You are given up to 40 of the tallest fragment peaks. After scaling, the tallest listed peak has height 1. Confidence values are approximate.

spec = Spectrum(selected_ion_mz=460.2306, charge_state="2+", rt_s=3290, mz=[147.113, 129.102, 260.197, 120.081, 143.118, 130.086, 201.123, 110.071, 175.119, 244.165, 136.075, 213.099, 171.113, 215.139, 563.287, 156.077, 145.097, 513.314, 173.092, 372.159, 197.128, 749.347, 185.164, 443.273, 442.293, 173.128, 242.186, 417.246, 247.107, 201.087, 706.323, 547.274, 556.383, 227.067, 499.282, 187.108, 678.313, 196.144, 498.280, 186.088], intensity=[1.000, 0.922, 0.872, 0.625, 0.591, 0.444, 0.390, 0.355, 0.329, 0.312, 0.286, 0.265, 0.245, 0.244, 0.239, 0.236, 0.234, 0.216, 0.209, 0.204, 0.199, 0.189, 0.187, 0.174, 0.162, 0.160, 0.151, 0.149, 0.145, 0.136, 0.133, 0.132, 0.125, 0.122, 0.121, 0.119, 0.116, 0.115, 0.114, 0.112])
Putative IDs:
  GLAMDSTPK: 0.99
Theoretical neutral mass: 918.4481 Da
Intensity explained: 36%
Taxon: Mus musculus
Precursor neutral mass: 918.447 Da
Order taken from the database: G1-L2, D5-T7
Annotation: 129.102 is y1-H2O; 130.086 is y1-NH3; 143.118 is a2; 147.113 is y1; 171.113 is b2; 244.165 is y2; 547.274 is y5; 678.313 is y6; 749.347 is y7

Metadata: The sample derives from Mus musculus. Digestion of the proteins employed trypsin. How were the spectra acquired? On Orbitrap Exploris 480, using HCD.